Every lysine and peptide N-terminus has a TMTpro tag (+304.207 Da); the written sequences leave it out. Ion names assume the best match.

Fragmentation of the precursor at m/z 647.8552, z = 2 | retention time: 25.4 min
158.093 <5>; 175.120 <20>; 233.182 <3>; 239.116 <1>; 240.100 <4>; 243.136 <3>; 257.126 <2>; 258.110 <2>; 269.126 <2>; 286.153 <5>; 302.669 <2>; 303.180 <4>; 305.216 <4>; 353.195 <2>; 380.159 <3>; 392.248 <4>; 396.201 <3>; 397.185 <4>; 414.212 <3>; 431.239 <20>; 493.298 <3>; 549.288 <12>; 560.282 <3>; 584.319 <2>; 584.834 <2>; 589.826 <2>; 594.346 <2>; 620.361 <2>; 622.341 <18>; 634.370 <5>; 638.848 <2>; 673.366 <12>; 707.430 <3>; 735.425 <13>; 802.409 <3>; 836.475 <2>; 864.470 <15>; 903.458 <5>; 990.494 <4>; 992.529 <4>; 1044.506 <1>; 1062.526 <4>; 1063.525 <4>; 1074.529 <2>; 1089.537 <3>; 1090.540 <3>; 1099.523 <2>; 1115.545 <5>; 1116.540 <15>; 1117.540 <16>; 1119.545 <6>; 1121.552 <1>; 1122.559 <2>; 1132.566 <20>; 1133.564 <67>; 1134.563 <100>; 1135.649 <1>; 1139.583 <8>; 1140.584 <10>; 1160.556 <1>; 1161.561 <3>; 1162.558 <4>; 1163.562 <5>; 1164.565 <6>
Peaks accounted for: 158.093 y1-NH3; 175.120 y1; 286.153 y2-NH3; 303.180 y2; 305.216 tag ion; 392.248 b1; 414.212 y3-NH3; 431.239 y3; 493.298 b2; 560.282 y4; 594.346 a3; 622.341 b3; 638.848 prec-H2O^2; 673.366 y5; 707.430 a4; 735.425 b4; 802.409 y6; 836.475 a5; 864.470 b5; 903.458 y7; 992.529 b6
Sequences that fit:
1) STELEQQR: 0.99
Modifications: only the fixed ones
Calculated monoisotopic mass: 1293.6849 Da
Explained intensity: 30%
Bond coverage: 7 of 7
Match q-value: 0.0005
Protein: Rootletin (Crocc, Q8CJ40)
Residues: 200-207
Taxon: Mus musculus
Order not shown by the fragments: none

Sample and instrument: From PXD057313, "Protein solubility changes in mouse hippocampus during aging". Material from Mus musculus was analysed. The proteins had been digested by trypsin. The spectra come from Orbitrap Exploris 480, and fragmentation was by HCD.